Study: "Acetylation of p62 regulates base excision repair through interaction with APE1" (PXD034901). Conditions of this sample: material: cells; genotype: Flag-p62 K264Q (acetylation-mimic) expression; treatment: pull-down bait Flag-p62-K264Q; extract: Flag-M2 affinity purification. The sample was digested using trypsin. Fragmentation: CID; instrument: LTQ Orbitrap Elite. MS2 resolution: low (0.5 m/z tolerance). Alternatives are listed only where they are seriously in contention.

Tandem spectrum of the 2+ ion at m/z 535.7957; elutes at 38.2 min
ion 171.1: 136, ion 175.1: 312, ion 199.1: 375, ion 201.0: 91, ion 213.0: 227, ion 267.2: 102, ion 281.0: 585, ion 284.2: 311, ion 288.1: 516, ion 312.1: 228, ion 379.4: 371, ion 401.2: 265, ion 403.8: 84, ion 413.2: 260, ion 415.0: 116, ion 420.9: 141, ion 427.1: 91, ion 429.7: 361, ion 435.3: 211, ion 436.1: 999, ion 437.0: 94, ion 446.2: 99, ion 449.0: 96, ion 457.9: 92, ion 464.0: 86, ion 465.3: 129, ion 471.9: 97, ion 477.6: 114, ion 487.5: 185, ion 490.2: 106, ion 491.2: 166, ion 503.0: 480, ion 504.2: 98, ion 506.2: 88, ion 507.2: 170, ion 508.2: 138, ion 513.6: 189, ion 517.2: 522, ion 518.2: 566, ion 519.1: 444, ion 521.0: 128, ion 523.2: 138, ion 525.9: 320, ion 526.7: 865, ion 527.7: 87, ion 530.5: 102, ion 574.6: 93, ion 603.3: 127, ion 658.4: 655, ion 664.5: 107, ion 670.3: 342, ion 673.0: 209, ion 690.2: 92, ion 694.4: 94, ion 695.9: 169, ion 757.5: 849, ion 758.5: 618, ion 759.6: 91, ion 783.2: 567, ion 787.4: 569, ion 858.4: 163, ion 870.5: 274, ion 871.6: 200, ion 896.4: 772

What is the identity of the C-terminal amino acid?
The residue is arginine (R).

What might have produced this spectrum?
(fo)-LAAEQELIR
Est. probability: 90%

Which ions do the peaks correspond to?
y1 at 175.1; b2 at 213.0; b3 at 284.2; y2 at 288.1; y3 at 401.2; b4 at 413.2; y7++ at 429.7; y8++ at 465.3; b5-H2O at 523.2; p-H2O++ at 526.7; y5 at 658.4; b6 at 670.3; b7 at 783.2; y6 at 787.4; y7 at 858.4; b8 at 896.4

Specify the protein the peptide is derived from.
Plectin (PLEC, Q15149), residues 1846 to 1854.

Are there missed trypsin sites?
Missed sites: 0.

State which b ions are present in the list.
b2, b3, b4, b6, b7 and b8.